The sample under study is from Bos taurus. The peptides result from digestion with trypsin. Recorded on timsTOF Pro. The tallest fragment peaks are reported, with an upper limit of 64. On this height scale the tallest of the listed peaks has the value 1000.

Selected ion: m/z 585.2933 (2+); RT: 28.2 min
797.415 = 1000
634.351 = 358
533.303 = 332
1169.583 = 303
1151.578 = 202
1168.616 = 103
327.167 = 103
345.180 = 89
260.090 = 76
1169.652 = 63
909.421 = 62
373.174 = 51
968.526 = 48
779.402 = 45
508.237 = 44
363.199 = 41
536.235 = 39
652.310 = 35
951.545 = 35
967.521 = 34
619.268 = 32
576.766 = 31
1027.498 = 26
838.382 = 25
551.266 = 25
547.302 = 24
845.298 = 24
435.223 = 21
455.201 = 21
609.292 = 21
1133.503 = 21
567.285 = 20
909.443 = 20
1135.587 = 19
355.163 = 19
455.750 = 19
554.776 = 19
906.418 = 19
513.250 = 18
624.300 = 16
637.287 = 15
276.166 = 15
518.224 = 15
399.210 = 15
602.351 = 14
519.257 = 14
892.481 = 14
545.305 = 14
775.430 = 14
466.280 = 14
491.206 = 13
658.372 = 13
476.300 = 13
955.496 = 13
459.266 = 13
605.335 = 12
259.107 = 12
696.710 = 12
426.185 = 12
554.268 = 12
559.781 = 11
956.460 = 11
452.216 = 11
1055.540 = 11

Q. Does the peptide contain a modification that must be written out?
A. None.

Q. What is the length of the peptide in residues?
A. Its length is 11 residues.

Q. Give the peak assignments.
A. [(797.415, "y7"), (634.351, "y6"), (533.303, "y5"), (1169.583, "precursor"), (260.090, "b3"), (373.174, "b4"), (779.402, "y7-H2O"), (508.237, "a5"), (363.199, "y3"), (536.235, "b5"), (967.521, "y9"), (619.268, "b6-H2O"), (435.223, "internal-GIYT"), (355.163, "b4-H2O"), (455.750, "y8^2"), (637.287, "b6"), (276.166, "y2"), (518.224, "b5-H2O"), (399.210, "y7^2"), (892.481, "y8-H2O")]

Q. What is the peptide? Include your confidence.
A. SDGIYTGLSTR
Confidence: 99%

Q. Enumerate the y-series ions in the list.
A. y2, y3, y5, y6, y7, y8 and y9.

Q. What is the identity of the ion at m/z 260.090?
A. Assignment for m/z 260.090: b3, i.e. the first 3 residues (SDG), charge 1+.